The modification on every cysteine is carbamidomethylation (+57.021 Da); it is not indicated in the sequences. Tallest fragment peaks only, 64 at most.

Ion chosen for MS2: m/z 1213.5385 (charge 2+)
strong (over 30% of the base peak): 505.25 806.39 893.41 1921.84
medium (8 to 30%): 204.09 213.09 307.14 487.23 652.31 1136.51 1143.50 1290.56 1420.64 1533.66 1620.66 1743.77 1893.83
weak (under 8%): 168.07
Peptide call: VGPDSVQCYHFGWSPGFPTCK
Probability correct: 0.90
Mods: only the fixed ones; Precursor mass error: +0.2 ppm; Precursor neutral mass: 2425.062 Da
Fragment ions: 213.09 internal PD, 307.14 y2, 487.23 y4-H2O, 505.25 y4, 652.31 y5, 806.39 y7, 893.41 y8, 1136.51 y10, 1143.50 b10, 1290.56 b11, 1420.64 y12, 1533.66 b13, 1620.66 b14, 1743.77 y14, 1893.83 a17, 1921.84 b17

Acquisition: Proteolytic enzyme: trypsin. Which instrument? Q Exactive Plus.